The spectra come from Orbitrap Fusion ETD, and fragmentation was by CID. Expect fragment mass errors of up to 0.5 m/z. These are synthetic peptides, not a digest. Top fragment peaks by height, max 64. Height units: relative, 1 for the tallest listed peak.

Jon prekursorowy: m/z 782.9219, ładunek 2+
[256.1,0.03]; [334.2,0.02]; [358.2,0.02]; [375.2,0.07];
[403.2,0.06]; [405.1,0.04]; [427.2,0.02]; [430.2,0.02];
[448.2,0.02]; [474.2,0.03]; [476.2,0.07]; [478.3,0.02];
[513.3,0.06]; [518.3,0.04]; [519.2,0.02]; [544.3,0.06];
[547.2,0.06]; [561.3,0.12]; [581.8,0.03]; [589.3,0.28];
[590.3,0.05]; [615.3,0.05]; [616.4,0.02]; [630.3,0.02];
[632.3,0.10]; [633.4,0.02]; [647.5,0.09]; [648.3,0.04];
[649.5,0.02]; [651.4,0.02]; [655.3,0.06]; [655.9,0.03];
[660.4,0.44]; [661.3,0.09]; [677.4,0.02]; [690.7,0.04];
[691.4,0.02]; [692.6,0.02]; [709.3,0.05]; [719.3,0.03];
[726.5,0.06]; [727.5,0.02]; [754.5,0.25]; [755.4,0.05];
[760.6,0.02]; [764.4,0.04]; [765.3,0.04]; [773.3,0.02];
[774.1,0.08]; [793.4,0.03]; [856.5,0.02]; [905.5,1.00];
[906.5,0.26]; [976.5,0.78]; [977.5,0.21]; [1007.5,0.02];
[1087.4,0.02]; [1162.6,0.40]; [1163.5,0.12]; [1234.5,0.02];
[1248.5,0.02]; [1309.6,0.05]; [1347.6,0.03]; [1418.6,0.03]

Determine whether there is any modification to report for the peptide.
Yes, specifically carbamidomethylation on C9.

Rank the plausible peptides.
IAAFWAPVC[Carbamidomethyl]AFLAK (confidence 0.99)

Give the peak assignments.
478.3,y4
709.3,y6
905.5,y8
976.5,y9
1162.6,y10
581.8,y10++
1309.6,y11
655.3,y11++
726.5,y13++
256.1,b3
403.2,b4
589.3,b5
660.4,b6
856.5,b8
1087.4,b10
1234.5,b11
1347.6,b12
1418.6,b13
375.2,a4
561.3,a5
632.3,a6
774.1,parent-H2O++
590.3,b5 M+1
661.3,b6 M+1
906.5,y8 M+1
977.5,y9 M+1
1163.5,y10 M+1

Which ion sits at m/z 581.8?
At m/z 581.8 the ion is y10++, which denotes the last 10 residues (WAPVCAFLAK), charge 2+.